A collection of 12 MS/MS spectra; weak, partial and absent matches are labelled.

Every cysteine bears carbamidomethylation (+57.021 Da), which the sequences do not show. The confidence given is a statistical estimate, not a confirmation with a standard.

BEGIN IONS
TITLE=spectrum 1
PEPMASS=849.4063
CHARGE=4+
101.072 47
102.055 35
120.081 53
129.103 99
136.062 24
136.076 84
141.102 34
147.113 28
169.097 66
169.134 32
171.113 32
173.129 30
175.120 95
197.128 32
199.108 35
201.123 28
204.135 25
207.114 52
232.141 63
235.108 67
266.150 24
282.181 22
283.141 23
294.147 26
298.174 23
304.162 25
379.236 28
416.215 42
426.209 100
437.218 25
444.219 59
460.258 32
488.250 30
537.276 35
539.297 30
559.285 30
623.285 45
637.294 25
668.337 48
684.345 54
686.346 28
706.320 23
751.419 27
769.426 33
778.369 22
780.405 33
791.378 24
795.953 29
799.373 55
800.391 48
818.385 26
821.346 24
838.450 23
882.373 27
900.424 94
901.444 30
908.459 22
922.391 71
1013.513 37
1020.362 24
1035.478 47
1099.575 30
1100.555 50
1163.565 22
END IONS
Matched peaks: y_1 +K = 147.113, y_2 +M(ox) = 294.147, y_6 = 623.285, y_8 +MQ = 882.373, y_11 +PAI = 1163.565, y_1-H2O = 129.103, y_6-CH4SO = 559.285, y_8-CH4SO = 818.385, b_8-H3PO4 = 780.405, b_9-H3PO4 = 908.459, a_1 = 101.072
Likeliest peptide: QLS(ph)IGNGQQIPGPGQASQTSLSPAIMQGGSQM(ox)K isolated at M+2 - 50%; else other - 50%

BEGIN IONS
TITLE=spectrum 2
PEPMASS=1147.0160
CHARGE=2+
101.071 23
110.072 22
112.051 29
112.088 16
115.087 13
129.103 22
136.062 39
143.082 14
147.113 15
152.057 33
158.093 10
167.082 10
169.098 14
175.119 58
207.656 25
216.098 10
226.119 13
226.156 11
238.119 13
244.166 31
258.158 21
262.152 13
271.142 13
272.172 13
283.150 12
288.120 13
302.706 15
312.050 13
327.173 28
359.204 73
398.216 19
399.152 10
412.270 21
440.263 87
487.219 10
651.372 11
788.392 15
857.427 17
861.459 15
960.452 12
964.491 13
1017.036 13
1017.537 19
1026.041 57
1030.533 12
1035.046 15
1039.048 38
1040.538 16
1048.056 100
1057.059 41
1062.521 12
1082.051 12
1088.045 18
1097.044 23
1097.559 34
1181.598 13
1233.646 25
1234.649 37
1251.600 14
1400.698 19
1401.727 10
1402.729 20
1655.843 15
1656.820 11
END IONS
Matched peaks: y_1 +R = 175.119, y_2 +S = 262.152, y_3 +P = 359.204, b_2 +AA = 143.082, b_3 +Q = 271.142, b_5 +SE = 487.219, y_1-NH3 = 158.093, y_8-H3PO4 = 788.392, y_13-H3PO4 = 1251.600, a_2 = 115.087, Imm-Q = 101.071, Imm-R-NH3 = 112.088
Likeliest peptide: AAQSEALNSASASFASTTGT(ph)PSR isolated at M+1 - 25%; else AAQSEALNSASASFAS(ph)TTGTPSR isolated at M+1 - 10%; else AAQSEALNSASASFASTT(ph)GTPSR isolated at M+1 - 5%; else AAQSEALNSASASFAST(ph)TGTPSR isolated at M+1 - 5%; else other - 55%
The peaks do not settle the modification site.

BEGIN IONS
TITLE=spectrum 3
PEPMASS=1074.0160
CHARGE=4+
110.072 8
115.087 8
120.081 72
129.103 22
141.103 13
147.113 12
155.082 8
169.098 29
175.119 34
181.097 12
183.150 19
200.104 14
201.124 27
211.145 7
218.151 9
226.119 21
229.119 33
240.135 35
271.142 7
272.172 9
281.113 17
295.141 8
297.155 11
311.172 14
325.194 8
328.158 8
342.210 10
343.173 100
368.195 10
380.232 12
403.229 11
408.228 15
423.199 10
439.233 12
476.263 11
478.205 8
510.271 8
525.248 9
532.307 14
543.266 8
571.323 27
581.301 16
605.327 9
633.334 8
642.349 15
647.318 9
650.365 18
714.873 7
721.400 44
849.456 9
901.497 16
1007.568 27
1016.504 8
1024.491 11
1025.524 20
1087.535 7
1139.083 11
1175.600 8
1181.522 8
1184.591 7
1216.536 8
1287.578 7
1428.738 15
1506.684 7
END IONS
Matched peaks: y_1 +R = 175.119, y_3 +LD = 403.229, y_10 = 1175.600, y_13 +PGV = 1428.738, y_13++ = 714.873, y_21++ = 1139.083, b_3 +RAD = 343.173, b_6 +PPI = 650.365, b_7 +A = 721.400, y_9-NH3 = 1087.535, b_4-NH3 = 423.199, b_6-NH3 = 633.334, b_9-H3PO4 = 901.497, Imm-H = 110.072
Likeliest peptide: RADPPIAPT(ph)PQNT(ph)PLNTAPISSHAQQPGVASIKEEDLDR isolated at M+1 - 45%; else RADPPIAPT(ph)PQNTPLNT(ph)APISSHAQQPGVASIKEEDLDR isolated at M+1 - 5%; else other - 50%
The peaks do not settle the modification site.

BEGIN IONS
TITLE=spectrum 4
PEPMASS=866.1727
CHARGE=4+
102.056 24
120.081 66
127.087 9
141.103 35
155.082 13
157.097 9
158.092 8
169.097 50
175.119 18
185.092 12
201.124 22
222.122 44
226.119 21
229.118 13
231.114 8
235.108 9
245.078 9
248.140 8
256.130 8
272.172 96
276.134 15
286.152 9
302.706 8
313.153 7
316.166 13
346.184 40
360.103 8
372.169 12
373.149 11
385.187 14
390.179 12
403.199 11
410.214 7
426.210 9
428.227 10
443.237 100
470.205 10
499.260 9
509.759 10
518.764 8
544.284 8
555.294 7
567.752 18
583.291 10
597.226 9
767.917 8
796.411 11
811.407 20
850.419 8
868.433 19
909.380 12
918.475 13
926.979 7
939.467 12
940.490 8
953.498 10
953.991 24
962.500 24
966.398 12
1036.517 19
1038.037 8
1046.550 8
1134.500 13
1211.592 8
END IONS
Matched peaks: y_1 +R = 175.119, y_2 +P = 272.172, y_8 = 909.380, y_9 +G = 966.398, y_11 +PA = 1134.500, y_11++ = 567.752, b_2 +QF = 276.134, b_3 +N = 390.179, b_10+++ = 428.227, b_16++ = 926.979, b_17++ +A = 962.500, b_19++ +PA = 1046.550, y_1-NH3 = 158.092, y_5-H3PO4 = 499.260, y_8-H3PO4 = 811.407, y_9-H3PO4 = 868.433, y_10-H3PO4 = 939.467, y_11-H3PO4 = 1036.517, y_11-H3PO4++ = 518.764, b_3-H2O = 372.169, b_3-NH3 = 373.149, b_4-NH3 = 470.205, b_5-NH3 = 583.291, b_14-NH3++ = 796.411, b_16-NH3++ = 918.475, b_17-H2O++ = 953.498, b_17-NH3++ = 953.991, b_19-NH3++ = 1038.037, a_2 = 248.140, internal PG-CO = 127.087, internal AP-CO = 141.103, internal PG = 155.082, internal SP-CO = 157.097, internal AP = 169.097, internal SP = 185.092, internal PGA = 226.119, internal FS = 235.108, internal SPA = 256.130, internal PSQ = 313.153, internal PFA = 316.166, internal PAFS = 403.199, Imm-E = 102.056, Imm-F = 120.081
Likeliest peptide: QFNPLIHEFRPGATPFAPAFSPAGPSQASS(ph)PR isolated at M+2 - 80%; else QFNPLIHEFRPGATPFAPAFSPAGPSQAS(ph)SPR isolated at M+2 - 10%
The peaks do not settle the modification site.
Protein: LsmAD domain-containing protein (NCU05400, Q1K8R9) | Position in protein: 669-700

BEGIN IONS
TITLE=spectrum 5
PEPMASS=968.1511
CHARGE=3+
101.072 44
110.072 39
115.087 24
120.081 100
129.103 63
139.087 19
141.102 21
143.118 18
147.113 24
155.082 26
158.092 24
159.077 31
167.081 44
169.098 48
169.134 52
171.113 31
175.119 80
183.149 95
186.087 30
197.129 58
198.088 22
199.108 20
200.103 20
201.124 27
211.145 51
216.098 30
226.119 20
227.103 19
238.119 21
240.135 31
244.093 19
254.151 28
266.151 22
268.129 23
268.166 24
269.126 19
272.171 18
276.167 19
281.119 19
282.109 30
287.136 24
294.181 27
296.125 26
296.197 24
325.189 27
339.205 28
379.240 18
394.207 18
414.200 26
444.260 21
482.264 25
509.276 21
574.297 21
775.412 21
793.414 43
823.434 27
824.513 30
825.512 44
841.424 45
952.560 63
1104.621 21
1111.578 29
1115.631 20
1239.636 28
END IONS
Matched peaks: y_1 +R = 175.119, y_2 +T = 276.167, y_11 = 1111.578, y_13 +GA = 1239.636, b_2 +LG = 171.113, b_4 +DQ = 414.200, y_1-NH3 = 158.092, b_3-H2O = 268.129, b_5-H2O = 509.276, a_2 = 143.118, Imm-Q = 101.072, Imm-F = 120.081
Likeliest peptide: LGDQLLDSSAVAT(ph)PLTGAGGSSTFSLVTR isolated at M+1 - 15%; else LGDQLLDS(ph)SAVATPLTGAGGSSTFSLVTR isolated at M+1 - 10%; else LGDQLLDSS(ph)AVATPLTGAGGSSTFSLVTR isolated at M+1 - 10%; else LGDQLLDSSAVATPLT(ph)GAGGSSTFSLVTR isolated at M+1 - 10%; else other - 55%
The peaks do not settle the modification site.

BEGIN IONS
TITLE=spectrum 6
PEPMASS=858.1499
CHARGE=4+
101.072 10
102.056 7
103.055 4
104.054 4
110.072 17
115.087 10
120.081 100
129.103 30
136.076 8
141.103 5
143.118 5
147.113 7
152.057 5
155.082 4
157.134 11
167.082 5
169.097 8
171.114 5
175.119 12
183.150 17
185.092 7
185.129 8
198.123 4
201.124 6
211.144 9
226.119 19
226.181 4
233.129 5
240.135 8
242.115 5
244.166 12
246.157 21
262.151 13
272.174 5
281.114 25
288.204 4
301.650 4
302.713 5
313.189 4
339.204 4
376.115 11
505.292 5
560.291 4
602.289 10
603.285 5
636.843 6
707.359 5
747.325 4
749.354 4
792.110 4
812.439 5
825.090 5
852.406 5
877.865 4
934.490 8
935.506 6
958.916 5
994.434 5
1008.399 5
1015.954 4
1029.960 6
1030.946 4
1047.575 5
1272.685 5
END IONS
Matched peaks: y_1 +K = 147.113, y_2 +P = 244.166, y_6 = 560.291, y_7 +F = 707.359, y_10 +GGL = 934.490, y_11 +L = 1047.575, y_13 +PQ = 1272.685, y_13++ = 636.843, b_17++ = 877.865, y_1-H2O = 129.103, b_19-H3PO4++ = 958.916, b_20-H3PO4++ = 994.434, b_21-H3PO4++ = 1029.960, internal AAP = 240.135, internal PQL = 339.204, Imm-Q = 101.072, Imm-E = 102.056, Imm-M = 104.054, Imm-F = 120.081
Likeliest peptide: ARSDSDVADRNQGGS(ph)TGMEAAPQLGGLFAGGMPK isolated at M+1 - 30%; else ARSDS(ph)DVADRNQGGSTGMEAAPQLGGLFAGGMPK isolated at M+1 - 25%; else ARS(ph)DSDVADRNQGGSTGMEAAPQLGGLFAGGMPK isolated at M+1 - 20%; else ARSDSDVADRNQGGST(ph)GMEAAPQLGGLFAGGMPK isolated at M+1 - 15%
The peaks do not settle the modification site.
Protein: WH2 domain-containing protein (NCU03089, Q7SCZ7) | Position in protein: 104-137

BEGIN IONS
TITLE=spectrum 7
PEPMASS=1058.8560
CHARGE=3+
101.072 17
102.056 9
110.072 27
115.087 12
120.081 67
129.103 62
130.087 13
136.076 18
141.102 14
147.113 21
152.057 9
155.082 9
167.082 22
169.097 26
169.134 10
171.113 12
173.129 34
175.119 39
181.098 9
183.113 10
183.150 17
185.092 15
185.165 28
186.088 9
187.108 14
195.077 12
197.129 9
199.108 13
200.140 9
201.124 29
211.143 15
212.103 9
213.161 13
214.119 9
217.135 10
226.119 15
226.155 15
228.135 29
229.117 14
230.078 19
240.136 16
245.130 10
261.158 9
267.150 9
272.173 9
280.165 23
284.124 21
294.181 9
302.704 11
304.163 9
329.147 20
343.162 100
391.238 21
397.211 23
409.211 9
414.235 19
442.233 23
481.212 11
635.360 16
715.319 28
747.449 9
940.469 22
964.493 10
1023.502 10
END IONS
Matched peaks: y_1 +K = 147.113, y_4 +SCS = 481.212, y_6 +PH = 715.319, y_8 +PK = 940.469, b_2 +IN = 228.135, b_3 +D = 343.162, b_4 +V = 442.233, y_1-H2O = 129.103, y_1-NH3 = 130.087, y_9-CH4SO = 1023.502, a_2 = 200.140, a_4 = 414.235, internal NDV = 329.147, Imm-Q = 101.072, Imm-E = 102.056, Imm-H = 110.072
Likeliest peptide: INDVIS(ph)PLESVSIVGIEQLM(ox)PKPHSCSK isolated at M+1 - 35%; else INDVIS(ph)PLESVSIVGIEQ(deam)LM(ox)PKPHSCSK - 25%; else INDVISPLESVS(ph)IVGIEQLM(ox)PKPHSCSK isolated at M+1 - 10%; else INDVISPLES(ph)VSIVGIEQLM(ox)PKPHSCSK isolated at M+1 - 5%; else other - 25%

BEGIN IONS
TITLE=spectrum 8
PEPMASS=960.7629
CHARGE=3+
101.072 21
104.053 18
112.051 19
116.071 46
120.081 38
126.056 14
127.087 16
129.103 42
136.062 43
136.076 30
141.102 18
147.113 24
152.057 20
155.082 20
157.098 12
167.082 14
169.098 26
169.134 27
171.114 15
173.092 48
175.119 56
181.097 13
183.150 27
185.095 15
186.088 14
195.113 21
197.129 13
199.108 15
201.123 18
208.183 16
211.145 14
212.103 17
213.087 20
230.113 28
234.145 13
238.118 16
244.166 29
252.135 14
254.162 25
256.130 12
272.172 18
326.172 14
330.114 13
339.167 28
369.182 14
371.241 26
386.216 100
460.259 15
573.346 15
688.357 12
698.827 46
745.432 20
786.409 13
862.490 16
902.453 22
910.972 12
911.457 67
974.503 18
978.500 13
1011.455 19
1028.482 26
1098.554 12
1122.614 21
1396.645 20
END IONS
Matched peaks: y_1 +R = 175.119, y_3 +PN = 386.216, y_11 = 1028.482, y_15 = 1396.645, y_15++ = 698.827, y_3-NH3++ = 185.095, y_11-NH3 = 1011.455, internal SAA-H2O = 212.103, internal SAA = 230.113, Imm-Q = 101.072, Imm-M = 104.053
Likeliest peptide: RADS(ph)DVGQMTLQTPPSSPGSSAAGDPNR isolated at M+1 - 15%; else RADSDVGQMT(ph)LQTPPSSPGSSAAGDPNR isolated at M+1 - 15%; else EHEHES(ph)SSHQRPTGAGVNTGAGSSRPK - 10%; else other - 60%

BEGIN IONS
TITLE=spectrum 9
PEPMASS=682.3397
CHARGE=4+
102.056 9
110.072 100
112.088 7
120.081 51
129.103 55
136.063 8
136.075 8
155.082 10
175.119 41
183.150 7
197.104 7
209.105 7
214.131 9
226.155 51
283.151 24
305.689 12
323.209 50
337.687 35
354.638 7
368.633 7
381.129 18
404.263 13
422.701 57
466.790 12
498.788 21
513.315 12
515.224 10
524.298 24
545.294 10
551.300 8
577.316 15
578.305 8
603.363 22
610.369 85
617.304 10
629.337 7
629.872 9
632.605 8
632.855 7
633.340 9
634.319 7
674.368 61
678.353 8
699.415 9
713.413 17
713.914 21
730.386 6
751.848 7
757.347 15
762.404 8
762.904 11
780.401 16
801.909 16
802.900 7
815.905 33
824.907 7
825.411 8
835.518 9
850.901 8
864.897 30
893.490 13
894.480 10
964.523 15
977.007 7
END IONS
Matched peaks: y_1 +R = 175.119, y_5 = 577.316, y_6 +P = 674.368, y_6++ = 337.687, y_9++ +PPK = 498.788, b_2 +GR = 214.131, b_3 +S(ph) = 381.129, b_13++ = 751.848, b_15++ +PE = 864.897, y_5-CH4SO = 513.315, y_6-CH4SO = 610.369, y_6-CH4SO++ = 305.689, y_8-CH4SO = 835.518, y_9-CH4SO++ = 466.790, b_2-NH3 = 197.104, b_3-H3PO4 = 283.151, b_15-H3PO4++ = 815.905, b_18-H3PO4++ = 977.007, internal PPK = 323.209, Imm-E = 102.056, Imm-R-NH3 = 112.088, Imm-F = 120.081
Likeliest peptide: GRS(ph)PSETGFISRFPEPPKPGVM(ox)VR isolated at M+2 - 90%
Protein: Uncharacterized protein (NCU04661, Q7S3B3) | Position in protein: 802-825

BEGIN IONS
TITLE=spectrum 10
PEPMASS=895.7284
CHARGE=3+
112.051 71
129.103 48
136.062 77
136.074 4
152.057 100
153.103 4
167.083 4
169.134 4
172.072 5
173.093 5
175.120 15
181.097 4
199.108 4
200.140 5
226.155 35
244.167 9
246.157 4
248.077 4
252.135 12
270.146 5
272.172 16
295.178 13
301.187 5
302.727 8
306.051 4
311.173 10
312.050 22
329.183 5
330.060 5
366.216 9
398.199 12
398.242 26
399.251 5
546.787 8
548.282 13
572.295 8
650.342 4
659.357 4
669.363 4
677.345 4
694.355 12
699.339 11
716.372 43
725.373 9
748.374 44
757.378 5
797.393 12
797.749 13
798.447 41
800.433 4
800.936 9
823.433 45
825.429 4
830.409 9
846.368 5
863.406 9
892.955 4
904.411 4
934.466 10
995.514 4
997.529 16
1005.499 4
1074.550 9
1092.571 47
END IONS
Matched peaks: y_2 +PK = 244.167, y_3 +G = 301.187, y_4 +P = 398.242, y_6 +SS = 572.295, y_7 +P = 669.363, y_9 +PG = 823.433, y_11 +TA = 995.514, y_12 +P = 1092.571, y_12++ = 546.787, y_14++ +PK = 659.357, b_2 +KA = 200.140, b_3 +E = 329.183, y_1-H2O = 129.103, y_2-H2O = 226.155, y_12-H2O = 1074.550, y_18-H3PO4++ = 800.433, b_3-H2O = 311.173, b_4-H3PO4 = 398.199, internal PGP = 252.135, internal PTA = 270.146
Likeliest peptide: KAES(ph)PLS(ph)DAAAS(ph)PKPTAPGPSSPGPK - 95%
Protein: S-adenosyl-L-methionine-dependent methyltransferase (NCU08988, Q7S2Y1) | Position in protein: 8-33

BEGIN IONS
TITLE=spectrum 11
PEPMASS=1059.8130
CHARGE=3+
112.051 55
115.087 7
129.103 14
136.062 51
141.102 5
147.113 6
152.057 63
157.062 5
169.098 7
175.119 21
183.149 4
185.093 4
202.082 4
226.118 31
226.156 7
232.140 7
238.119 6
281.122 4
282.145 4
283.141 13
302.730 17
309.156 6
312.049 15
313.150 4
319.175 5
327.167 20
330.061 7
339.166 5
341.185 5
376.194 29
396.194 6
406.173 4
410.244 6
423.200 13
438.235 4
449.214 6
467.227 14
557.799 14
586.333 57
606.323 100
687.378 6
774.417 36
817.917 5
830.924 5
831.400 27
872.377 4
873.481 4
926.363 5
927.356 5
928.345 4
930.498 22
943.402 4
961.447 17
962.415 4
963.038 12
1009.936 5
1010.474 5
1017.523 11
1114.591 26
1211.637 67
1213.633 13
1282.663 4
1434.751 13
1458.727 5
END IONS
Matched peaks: y_1 +R = 175.119, y_2 +G = 232.140, y_3 +S = 319.175, y_4 +G = 376.194, y_6 +PI = 586.333, y_7 +T = 687.378, y_8 +S = 774.417, y_9 +V = 873.481, y_10 +G = 930.498, y_11 +S = 1017.523, y_12 +P = 1114.591, y_12++ = 557.799, y_13 +P = 1211.637, y_13++ = 606.323, y_14 +A = 1282.663, b_2 +SN = 202.082, b_11-H3PO4 = 943.402, internal AP-CO = 141.102, internal AP = 169.098, internal PS = 185.093, internal PQ = 226.118, internal PPS = 282.145, internal PAN = 283.141, internal TPQ-H2O = 309.156, internal TPQ = 327.167, internal PPSG = 339.166, internal PSGV = 341.185, internal PPSGV = 438.235
Likeliest peptide: SNT(ph)NGSSNGAAPANGTPQTSAPPSGVSTPIGSGR isolated at M+1 - 25%; else SNTNGS(ph)SNGAAPANGTPQTSAPPSGVSTPIGSGR isolated at M+1 - 20%; else S(ph)NTNGSSNGAAPANGTPQTSAPPSGVSTPIGSGR isolated at M+1 - 15%; else SNTNGSS(ph)NGAAPANGTPQTSAPPSGVSTPIGSGR isolated at M+1 - 10%; else other - 30%
The peaks do not settle the modification site.

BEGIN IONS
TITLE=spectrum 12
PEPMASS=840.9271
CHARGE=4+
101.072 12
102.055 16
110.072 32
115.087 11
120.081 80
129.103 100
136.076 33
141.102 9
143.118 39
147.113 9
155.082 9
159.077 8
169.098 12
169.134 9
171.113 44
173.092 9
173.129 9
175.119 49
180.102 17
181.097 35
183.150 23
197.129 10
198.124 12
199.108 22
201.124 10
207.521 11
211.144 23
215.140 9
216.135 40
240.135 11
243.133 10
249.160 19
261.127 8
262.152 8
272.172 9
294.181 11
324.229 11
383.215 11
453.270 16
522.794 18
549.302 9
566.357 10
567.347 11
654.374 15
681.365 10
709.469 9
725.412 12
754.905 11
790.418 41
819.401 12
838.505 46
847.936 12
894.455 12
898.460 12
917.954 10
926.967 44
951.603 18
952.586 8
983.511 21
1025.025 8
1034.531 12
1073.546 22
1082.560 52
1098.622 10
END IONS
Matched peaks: y_1 +R = 175.119, y_2 +S = 262.152, y_5 +STV = 549.302, y_9++ = 522.794, b_2 +GL = 171.113, b_7 = 709.469, b_8 +E = 838.505, b_10 +LM(ox) = 1098.622, y_12-H3PO4++ = 681.365, y_13-H3PO4++ = 754.905, y_14-H3PO4++ = 790.418, y_15-H3PO4++ = 847.936, y_16-H3PO4++ = 898.460, y_17-H3PO4++ = 926.967, y_18-H3PO4++ = 983.511, y_20-H3PO4++ = 1082.560, b_3-H2O = 240.135, b_14-NH3++ = 725.412, a_2 = 143.118, internal GT = 159.077, internal LS-CO = 173.129, internal PT-H2O = 181.097, internal PL-CO = 183.150, internal TL-H2O = 197.129, internal SK-H2O = 198.124, internal PT = 199.108, internal LS = 201.124, internal PL = 211.144, internal TL = 215.140, internal SK = 216.135, internal LE = 243.133, internal LM(ox) = 261.127, internal PLL = 324.229, internal PLLE = 453.270, internal PLLEL = 566.357, Imm-E = 102.055, Imm-F = 120.081
Likeliest peptide: GLSKPLLELM(ox)PTLGTDAFTFS(ph)PIRESTVSR isolated at M+1 - 60%; else GLSKPLLELM(ox)PTLGTDAFT(ph)FSPIRESTVSR isolated at M+1 - 35%
The peaks do not settle the modification site.
Protein: Thiamine thiazole synthase (NCU06110, Q1K6I4) | Position in protein: 35-64

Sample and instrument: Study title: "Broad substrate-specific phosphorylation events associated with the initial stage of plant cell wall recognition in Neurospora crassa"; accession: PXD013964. Sampled organism(s): Neurospora crassa. Digest: trypsin. Spectra from Q Exactive.